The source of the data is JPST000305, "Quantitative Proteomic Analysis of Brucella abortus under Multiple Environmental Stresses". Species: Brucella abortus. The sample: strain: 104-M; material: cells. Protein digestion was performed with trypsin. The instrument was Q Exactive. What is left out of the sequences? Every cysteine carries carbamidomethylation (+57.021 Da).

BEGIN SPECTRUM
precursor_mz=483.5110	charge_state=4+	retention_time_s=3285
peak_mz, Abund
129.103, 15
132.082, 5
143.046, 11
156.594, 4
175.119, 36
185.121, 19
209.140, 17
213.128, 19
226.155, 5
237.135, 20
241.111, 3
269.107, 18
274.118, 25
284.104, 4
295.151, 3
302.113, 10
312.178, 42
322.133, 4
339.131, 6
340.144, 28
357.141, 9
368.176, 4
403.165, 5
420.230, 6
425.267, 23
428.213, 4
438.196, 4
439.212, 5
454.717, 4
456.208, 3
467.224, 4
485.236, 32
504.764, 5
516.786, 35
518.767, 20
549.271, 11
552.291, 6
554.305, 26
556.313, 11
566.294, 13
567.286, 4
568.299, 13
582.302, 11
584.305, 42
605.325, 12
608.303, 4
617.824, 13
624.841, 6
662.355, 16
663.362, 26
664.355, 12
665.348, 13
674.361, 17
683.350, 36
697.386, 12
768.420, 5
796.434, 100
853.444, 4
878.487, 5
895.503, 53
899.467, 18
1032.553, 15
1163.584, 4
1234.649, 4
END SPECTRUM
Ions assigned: [(175.119, "y1 +R"), (312.178, "y2 +H"), (156.594, "y2 2+"), (425.267, "y3 +I"), (554.305, "y4 +E"), (683.350, "y5 +E"), (796.434, "y6 +I"), (895.503, "y7 +V"), (1032.553, "y8 +H"), (516.786, "y8 2+"), (1163.584, "y9 +M"), (582.302, "y9 2+"), (1234.649, "y10 +A"), (617.824, "y10 2+"), (674.361, "y11 2+ +L"), (853.444, "y15 2+"), (226.155, "b2 +KP"), (485.236, "b5 +DGS"), (584.305, "b6 +V"), (697.386, "b7 +L"), (768.420, "b8 +A"), (899.467, "b9 +M"), (518.767, "b10 2+ +H"), (568.299, "b11 2+ +V"), (624.841, "b12 2+ +I"), (295.151, "y2-NH3"), (665.348, "y5-H2O"), (878.487, "y7-NH3"), (467.224, "b5-H2O"), (566.294, "b6-H2O"), (567.286, "b6-NH3"), (556.313, "a6"), (209.140, "int(HV-CO)"), (237.135, "int(HV)"), (241.111, "int(MH-CO)"), (269.107, "int(MH)"), (340.144, "int(AMH)"), (357.141, "int(PDGS)"), (368.176, "int(MHV)"), (439.212, "int(AMHV)"), (456.208, "int(PDGSV)")]
Proposed sequence: KPDGSVLAMHVIEEIHR
ID confidence: secure, 99%
Could also be: none
Modifications: none; Calculated mass: 1930.0095 Da; Matched intensity: 76%; Protein: Fructose-1,6-bisphosphate aldolase (fbaA, Q578Z2); Residues: 206-222; Neutral mass: 1930.015 Da